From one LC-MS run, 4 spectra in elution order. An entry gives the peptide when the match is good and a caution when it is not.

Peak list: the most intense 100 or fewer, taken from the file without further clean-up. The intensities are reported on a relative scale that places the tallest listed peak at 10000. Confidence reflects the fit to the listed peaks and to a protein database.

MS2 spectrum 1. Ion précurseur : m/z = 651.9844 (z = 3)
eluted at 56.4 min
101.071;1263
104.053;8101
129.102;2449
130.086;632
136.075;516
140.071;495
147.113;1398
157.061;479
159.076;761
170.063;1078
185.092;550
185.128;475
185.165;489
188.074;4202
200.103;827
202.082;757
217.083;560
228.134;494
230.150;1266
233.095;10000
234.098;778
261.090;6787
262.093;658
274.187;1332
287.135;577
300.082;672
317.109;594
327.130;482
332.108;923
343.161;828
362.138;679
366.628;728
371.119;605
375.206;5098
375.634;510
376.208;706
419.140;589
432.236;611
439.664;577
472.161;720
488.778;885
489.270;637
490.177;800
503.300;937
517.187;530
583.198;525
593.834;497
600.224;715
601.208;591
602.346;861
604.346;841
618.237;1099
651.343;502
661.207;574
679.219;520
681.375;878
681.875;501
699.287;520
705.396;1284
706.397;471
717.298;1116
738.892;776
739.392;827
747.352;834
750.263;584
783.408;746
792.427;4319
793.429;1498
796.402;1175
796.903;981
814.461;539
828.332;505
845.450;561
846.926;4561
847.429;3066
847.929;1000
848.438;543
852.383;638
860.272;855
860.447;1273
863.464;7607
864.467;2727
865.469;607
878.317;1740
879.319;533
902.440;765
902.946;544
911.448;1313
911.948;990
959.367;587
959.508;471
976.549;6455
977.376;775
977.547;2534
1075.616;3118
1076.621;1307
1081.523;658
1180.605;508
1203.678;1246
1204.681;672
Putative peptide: METDDSAQVIASTTKPMK via the M+1 peak - almost certain
Formula: C80H137N21O31S2
Ions assigned:
a2 233.095
Imm-M 104.053
y8 863.464
b2 261.090
y9 976.549
y3 375.206
y16 2+ 846.926
y7 792.427
y10 1075.616
y16 2+ isotope 847.429
y8 isotope 864.467
y9 isotope 977.547
y1-H2O 129.102
b8 878.317
y7 isotope 793.429
y1 147.113
y17 2+ 911.448
y10 isotope 1076.621
y6 705.396
internal-TK 230.150
Imm-Q 101.071
y11 1203.678
y15 2+ 796.402
y16 2+ 2nd isotope 847.929
y17 2+ isotope 911.948
y15 2+ isotope 796.903
y4 503.300
internal-TDD 332.108
y9 2+ 488.778
y13 2+ 681.375
y11 2+ 602.346
y5 604.346
internal-AQ 200.103
y14 2+ isotope 739.392
a2 isotope 234.098
y14 2+ 738.892
y17-H2O 2+ 902.440
internal-SA 159.076
y3 isotope 376.208
b3 362.138
y11 isotope 1204.681
b2 isotope 262.093
y1-NH3 130.086
y8 2+ 432.236
y8 2nd isotope 865.469
internal-TDDS 419.140
b9-H2O 959.367
b7 750.263
internal-SAQ 287.135
b6-H2O 661.207
y8-H2O 845.450
internal-TD 217.083
y17-H2O 2+ isotope 902.946
y16 2+ 3rd isotope 848.438
b8 isotope 879.319
b6 679.219
y13 2+ isotope 681.875
internal-QV 228.134
internal-IA 185.128
y6 isotope 706.397

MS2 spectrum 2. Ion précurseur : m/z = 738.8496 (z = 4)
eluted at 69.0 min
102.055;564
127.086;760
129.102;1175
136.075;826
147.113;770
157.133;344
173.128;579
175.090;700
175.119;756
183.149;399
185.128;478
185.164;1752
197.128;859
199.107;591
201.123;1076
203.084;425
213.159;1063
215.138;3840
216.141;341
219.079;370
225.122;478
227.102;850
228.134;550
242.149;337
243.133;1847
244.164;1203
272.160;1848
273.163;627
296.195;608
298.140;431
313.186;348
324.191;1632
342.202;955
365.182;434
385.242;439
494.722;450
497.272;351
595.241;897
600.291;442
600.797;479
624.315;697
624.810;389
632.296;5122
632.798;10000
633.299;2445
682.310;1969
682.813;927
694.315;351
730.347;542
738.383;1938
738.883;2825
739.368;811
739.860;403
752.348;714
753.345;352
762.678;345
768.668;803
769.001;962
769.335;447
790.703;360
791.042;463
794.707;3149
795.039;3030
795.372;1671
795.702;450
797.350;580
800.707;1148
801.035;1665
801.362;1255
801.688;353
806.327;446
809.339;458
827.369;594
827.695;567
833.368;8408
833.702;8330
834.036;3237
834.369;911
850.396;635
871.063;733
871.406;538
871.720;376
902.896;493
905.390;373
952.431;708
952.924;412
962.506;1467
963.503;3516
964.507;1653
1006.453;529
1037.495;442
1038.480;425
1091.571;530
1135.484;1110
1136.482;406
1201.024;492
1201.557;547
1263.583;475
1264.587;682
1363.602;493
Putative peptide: EIVLPPHEEESVTEPEAEKDVPSS[Phospho]PK - more likely than not; EIVLPPHEEESVTEPEAEKDVPS[Phospho]SPK - less likely
Ions assigned (best match):
y22 3+ 833.368
y22 3+ isotope 833.702
a2 215.138
y22 3+ 2nd isotope 834.036
y12 2+ 682.310
b2 243.133
b3-H2O 324.191
y2 244.164
y1-H2O 129.102
y20 3+ isotope 769.001
b3 342.202
y12 2+ isotope 682.813
y22 3+ 3rd isotope 834.369
y5 595.241
y20 3+ 768.668
y1 147.113
y23 3+ 871.063
y14 2+ 797.350
a1 102.055
y23 3+ isotope 871.406
y12 1363.602
y21 2+ 1201.024
b2-H2O 225.122
y7 809.339
y20 3+ 2nd isotope 769.335
internal-PEA 298.140
y5-H3PO4 497.272
y6 694.315
y3-H3PO4 313.186
a2 isotope 216.141

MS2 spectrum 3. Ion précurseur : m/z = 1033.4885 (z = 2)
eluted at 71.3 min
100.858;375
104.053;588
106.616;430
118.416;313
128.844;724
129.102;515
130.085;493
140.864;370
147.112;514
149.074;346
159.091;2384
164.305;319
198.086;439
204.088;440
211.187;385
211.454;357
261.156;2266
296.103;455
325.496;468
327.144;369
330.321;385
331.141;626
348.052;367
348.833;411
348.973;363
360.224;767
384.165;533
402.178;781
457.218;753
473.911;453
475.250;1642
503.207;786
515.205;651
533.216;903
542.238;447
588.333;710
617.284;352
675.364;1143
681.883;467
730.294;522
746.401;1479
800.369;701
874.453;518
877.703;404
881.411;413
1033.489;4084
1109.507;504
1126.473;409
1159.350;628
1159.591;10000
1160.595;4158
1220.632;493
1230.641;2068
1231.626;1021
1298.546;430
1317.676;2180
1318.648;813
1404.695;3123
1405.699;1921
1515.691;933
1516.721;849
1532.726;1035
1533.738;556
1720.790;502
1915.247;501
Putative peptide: ASWGMQSSAPSTQASLDVGGK via the M+1 peak - almost certain
Formula: C86H137N25O32S
Ions assigned:
y12 1159.591
y12 isotope 1160.595
y15 1404.695
Imm-W 159.091
y3 261.156
y14 1317.676
y13 1230.641
y15 isotope 1405.699
y5 475.250
y8 746.401
y7 675.364
y16 1532.726
b5 533.216
internal-WGMQ 503.207
b4 402.178
y4 360.224
y6 588.333
b5-H2O 515.205
internal-SWG 331.141
Imm-M 104.053
y16 isotope 1533.738
b4-H2O 384.165
b7-H2O 730.294
y9 874.453
y1-H2O 129.102
y1 147.112
y18 1720.790
y1-NH3 130.085
b3-H2O 327.144

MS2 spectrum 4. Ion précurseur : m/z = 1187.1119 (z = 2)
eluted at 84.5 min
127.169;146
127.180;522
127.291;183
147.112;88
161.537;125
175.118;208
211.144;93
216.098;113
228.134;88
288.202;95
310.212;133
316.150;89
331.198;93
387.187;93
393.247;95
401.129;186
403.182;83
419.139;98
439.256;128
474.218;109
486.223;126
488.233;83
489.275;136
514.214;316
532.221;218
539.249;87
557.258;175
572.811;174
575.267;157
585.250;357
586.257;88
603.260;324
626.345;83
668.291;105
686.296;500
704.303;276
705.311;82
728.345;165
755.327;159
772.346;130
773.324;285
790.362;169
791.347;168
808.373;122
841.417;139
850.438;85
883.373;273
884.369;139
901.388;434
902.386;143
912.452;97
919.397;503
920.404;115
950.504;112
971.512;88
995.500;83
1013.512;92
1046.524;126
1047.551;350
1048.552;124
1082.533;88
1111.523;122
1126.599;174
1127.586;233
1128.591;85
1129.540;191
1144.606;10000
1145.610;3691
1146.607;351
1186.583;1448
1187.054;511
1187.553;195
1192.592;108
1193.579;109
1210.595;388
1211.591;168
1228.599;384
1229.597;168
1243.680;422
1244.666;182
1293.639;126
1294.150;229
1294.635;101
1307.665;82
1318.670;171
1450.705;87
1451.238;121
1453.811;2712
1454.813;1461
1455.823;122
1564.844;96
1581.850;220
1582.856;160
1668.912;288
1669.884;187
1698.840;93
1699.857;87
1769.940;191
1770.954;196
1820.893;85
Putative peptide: ESSDLATSQPLVPPGGFTVSNIR via the M+1 peak - almost certain
Formula: C103H166N28O36
Ions assigned:
y11 1144.606
y11 isotope 1145.610
y14 1453.811
y14 isotope 1454.813
b9 919.397
b7-H2O 686.296
b9-H2O 901.388
y12 1243.680
b12-H2O 1210.595
b12 1228.599
b6-H2O 585.250
y11 2nd isotope 1146.607
y10 1047.551
b6 603.260
b5-H2O 514.214
y16 1668.912
b8-H2O 773.324
b7 704.303
y11-NH3 1127.586
y15 1581.850
b5 532.221
y1 175.118
y17 isotope 1770.954
y17 1769.940
b11 1129.540
b4-H2O 401.129
y11 2+ 572.811
y11-H2O 1126.599
b8 791.347
b12-H2O isotope 1211.591
b12 isotope 1229.597
y15 isotope 1582.856
a6 575.267
b9-H2O isotope 902.386
y4 489.275
internal-PLV 310.212
y10 isotope 1048.552
y14 2nd isotope 1455.823
b11-H2O 1111.523
b9 isotope 920.404
internal-SQ 216.098
y9 950.504
b4 419.139
y15-NH3 1564.844
y2 288.202
internal-PL 211.144
internal-SDLA 387.187
internal-SDL 316.150
internal-NI 228.134
b6-H2O isotope 586.257
y11-NH3 isotope 1128.591
internal-SSDL 403.182
b7 isotope 705.311
b13-H2O 1307.665

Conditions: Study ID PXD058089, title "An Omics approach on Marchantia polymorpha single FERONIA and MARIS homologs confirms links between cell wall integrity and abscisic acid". organism=Marchantia polymorpha. Sample details: run type: fraction series; material: thallus with rhizoids; pooled conditions: Tak-1, Tak-2, Mpfer-1, Mpmri-1; extract: strong cation exchange fractionation; fraction: SCX fraction 5. Cleaved with trypsin. Tandem mass spectra were obtained on Q Exactive Plus by means of HCD fragmentation.